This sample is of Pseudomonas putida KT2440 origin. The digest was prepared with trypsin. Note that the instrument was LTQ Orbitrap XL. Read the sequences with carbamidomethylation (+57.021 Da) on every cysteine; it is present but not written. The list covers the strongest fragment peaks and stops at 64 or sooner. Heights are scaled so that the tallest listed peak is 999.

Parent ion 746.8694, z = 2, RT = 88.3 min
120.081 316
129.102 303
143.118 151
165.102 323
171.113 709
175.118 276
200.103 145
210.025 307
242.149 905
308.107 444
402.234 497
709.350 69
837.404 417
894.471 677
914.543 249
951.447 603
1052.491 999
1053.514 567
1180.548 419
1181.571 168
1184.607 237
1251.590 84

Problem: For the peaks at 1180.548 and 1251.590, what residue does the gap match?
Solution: gap=71.042; residue=alanine (A); residue mass=71.037

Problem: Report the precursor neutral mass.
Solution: In daltons, 1491.724, from (m/z − 1.00728) × 2.

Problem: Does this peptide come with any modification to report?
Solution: No, there is none to report.

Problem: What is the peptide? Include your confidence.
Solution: VAAAQTNGAQQFMR
Conf.: 99%

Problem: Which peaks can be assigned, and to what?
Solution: [(175.118, "y1"), (709.350, "y5"), (837.404, "y7"), (951.447, "y8"), (1052.491, "y9"), (1180.548, "y10"), (1251.590, "y11"), (171.113, "b2"), (242.149, "b3"), (143.118, "a2"), (200.103, "int AQ"), (120.081, "imm(F)")]

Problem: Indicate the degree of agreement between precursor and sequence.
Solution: The mass error is -0.7 ppm, as the calculated m/z is 746.8699.

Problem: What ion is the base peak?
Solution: The annotation at m/z 1052.491 is y9, which stands for the last 9 residues (TNGAQQFMR), charge 1+.

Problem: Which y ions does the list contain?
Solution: y1, y5, y7, y8, y9, y10 and y11.

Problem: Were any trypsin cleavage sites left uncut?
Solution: No, none.